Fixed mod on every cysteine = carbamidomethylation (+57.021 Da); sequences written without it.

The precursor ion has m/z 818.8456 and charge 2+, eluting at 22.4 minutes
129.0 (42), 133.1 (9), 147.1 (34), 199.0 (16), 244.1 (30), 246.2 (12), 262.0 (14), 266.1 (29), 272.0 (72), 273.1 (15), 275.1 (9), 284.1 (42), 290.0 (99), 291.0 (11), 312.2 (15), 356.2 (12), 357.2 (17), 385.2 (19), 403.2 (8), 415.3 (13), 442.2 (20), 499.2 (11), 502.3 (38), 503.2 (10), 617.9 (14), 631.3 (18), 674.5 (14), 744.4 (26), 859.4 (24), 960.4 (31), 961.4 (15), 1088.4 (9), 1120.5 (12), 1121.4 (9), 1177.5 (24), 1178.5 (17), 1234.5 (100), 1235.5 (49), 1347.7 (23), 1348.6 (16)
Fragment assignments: {"y1-H2O": 129.0, "y1": 147.1, "a2": 262.0, "y2-H2O": 266.1, "b2-H2O": 272.0, "y2": 284.1, "b2": 290.0, "b3-H2O": 385.2, "b3": 403.2, "y3": 415.3, "b4-H2O": 442.2, "b5-H2O": 499.2, "y4": 502.3, "y4 isotope": 503.2, "y11++": 617.9, "y5": 631.3, "y12++": 674.5, "y6": 744.4, "y7": 859.4, "y8": 960.4, "y8 isotope": 961.4, "y9": 1120.5, "y9 isotope": 1121.4, "y10": 1177.5, "y10 isotope": 1178.5, "y11": 1234.5, "y11 isotope": 1235.5, "y12": 1347.7, "y12 isotope": 1348.6}
Best candidate: ECIGGCTDLESMHK, 0.99
Modified residues: only the fixed ones; Chemical formula: C64H105N19O25S3; Share of listed intensity explained: 85%; Bonds covered: 12 of 13; Order not shown by the fragments: E1-C2

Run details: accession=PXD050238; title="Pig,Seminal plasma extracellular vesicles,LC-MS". Origin (species): Sus scrofa domesticus. Recorded for this sample: strain: Yorkshire; material: seminal plasma extracellular vesicles; extract: ultracentrifugation-isolated vesicles, urea lysis, FASP trypsin digest. The protease used was trypsin. How were the spectra acquired? On Orbitrap Fusion, using HCD. Low-resolution MS/MS; allow 0.5 m/z on fragment masses.